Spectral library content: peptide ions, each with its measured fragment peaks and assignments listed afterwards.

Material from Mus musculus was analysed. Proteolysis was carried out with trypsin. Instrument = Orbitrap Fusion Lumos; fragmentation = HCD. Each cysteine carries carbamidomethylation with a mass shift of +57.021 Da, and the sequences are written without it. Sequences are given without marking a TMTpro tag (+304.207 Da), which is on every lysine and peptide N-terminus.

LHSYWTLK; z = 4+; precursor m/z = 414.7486
110.0715	100	immonium H
136.0759	8	immonium Y
158.0926	3	?
175.1192	12	?
178.2559	2	?
223.1081	13	int SY-CO
225.0987	4	int HS
230.1711	4	?
248.1943	2	?
251.1030	4	int SY
256.1880	2	?
264.1854	10	?
278.1829	16	b2^2+
298.6962	4	?
304.2117	2	?
304.2311	3	?
305.2150	26	tag ion
307.7015	4	?
312.6935	6	b3-H2O^2+
321.6989	8	b3^2+
323.2255	30	?
344.9769	11	?
364.2522	2	?
380.2278	7	?
389.2336	2	?
390.3042	31	a1
390.7492	3	?
394.2246	2	b4-H2O^2+
407.5628	3	?
410.2471	3	prec-H2O^4+
410.4973	2	prec-NH3^4+
417.2961	5	?
418.2992	89	b1
426.2676	9	y4^2+
440.2856	5	?
451.3213	2	y1
458.2737	2	?
485.2830	3	?
488.3341	3	?
489.3364	7	?
507.7998	10	y5^2+
527.3641	3	a2
529.3104	4	?
551.3162	22	y6^2+
555.3590	4	b2
556.3079	3	?
610.8399	3	y7-H2O^2+
619.8459	3	y7^2+
648.3478	3	?
691.3942	2	?
692.3769	5	?
695.4058	2	?
696.4127	2	?
735.3801	7	?
779.4067	10	?
851.5291	2	y4
854.4549	3	?
857.4692	2	?
858.4706	2	?
859.4761	3	?
941.4891	5	?
944.4997	6	?
945.5036	6	?
946.5084	7	?
Probability correct: 90%

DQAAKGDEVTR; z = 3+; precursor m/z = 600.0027
110.0709	7	?
149.1178	7	?
149.1271	8	?
149.1360	16	?
149.1457	33	?
149.1559	24	?
149.1651	17	?
149.1736	7	?
164.9205	7	?
175.1189	25	y1
178.0529	8	?
178.2626	33	?
187.1442	19	?
210.0253	16	?
230.1703	42	?
232.1755	7	?
259.1385	9	y2-NH3
276.1663	6	y2
305.2141	19	tag ion
323.2249	28	?
375.2325	15	y3
388.2874	20	?
420.2415	23	b1
451.3199	20	?
504.2778	44	y4
548.2971	7	b2
548.3710	10	?
549.3730	14	?
590.3350	6	y8^2+
619.3339	10	b3
647.8688	21	b7^2+
650.3294	6	?
651.3315	10	?
676.3294	7	y6
676.3890	6	?
681.3665	7	y10-NH3^2+
689.8843	23	y10^2+
690.3765	16	b4
693.4183	9	?
712.3873	21	b8^2+
784.9155	7	?
785.4163	12	?
787.2973	6	?
812.4208	13	?
819.4319	32	?
820.9396	82	?
821.4399	100	?
836.4366	7	?
1038.5544	8	?
1040.5684	7	?
1041.5736	18	?
1042.5781	21	?
1044.5704	11	?
1139.5946	8	?
1221.6359	8	?
1222.6261	9	?
1467.7279	6	?
1478.7158	7	?
1483.7399	25	?
1485.7504	22	?
1486.7346	16	?
1487.7639	21	?
1489.7438	12	?
1512.7323	6	?
Probability correct: 99%